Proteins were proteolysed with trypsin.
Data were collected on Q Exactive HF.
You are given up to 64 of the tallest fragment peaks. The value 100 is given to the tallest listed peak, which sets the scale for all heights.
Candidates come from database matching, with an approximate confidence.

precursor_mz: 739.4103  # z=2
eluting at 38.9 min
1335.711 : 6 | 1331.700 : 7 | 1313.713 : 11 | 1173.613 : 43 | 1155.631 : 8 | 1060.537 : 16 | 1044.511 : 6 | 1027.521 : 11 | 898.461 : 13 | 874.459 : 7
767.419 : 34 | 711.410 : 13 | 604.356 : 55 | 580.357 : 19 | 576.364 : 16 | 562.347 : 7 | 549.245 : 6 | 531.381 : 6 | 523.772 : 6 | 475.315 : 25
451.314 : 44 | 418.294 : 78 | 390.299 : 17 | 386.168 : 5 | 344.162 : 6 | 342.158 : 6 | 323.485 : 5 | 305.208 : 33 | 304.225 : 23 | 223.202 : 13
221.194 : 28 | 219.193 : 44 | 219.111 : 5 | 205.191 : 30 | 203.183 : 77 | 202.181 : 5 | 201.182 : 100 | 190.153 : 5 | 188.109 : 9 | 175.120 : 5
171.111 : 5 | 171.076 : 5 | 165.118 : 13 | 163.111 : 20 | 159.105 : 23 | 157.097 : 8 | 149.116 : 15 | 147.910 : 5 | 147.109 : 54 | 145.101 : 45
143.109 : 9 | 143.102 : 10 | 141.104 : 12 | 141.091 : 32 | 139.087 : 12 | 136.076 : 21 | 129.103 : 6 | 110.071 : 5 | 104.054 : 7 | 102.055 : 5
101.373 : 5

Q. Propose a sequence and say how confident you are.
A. (itraq8)-LGEYMEK(itraq8)
Probability correct: 99%
Alternatives: none

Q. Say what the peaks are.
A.
m/z 418.294: b1+
m/z 604.356: b3+
m/z 451.314: y1+
m/z 767.419: b4+
m/z 305.208: intact tag
m/z 475.315: b2+
m/z 136.076: imm Y
m/z 580.357: y2+
m/z 390.299: a1+
m/z 576.364: a3+
m/z 898.461: b5+
m/z 104.054: imm M
m/z 874.459: y4+
m/z 562.347: y2-H2O+
m/z 102.055: imm E

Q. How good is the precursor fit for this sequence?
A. The expected m/z is 739.4127, making the error -3.2 ppm.

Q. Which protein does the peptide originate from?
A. Protein Niban 2 (A0A8C2R2X5), residues 499 to 505 (not unique: other genes encoding it, 5).

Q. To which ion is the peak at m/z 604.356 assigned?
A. The signal at m/z 604.356 is annotated b3+: the first 3 residues (LGE), charge 1+.

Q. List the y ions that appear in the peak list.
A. y1, y2 and y4.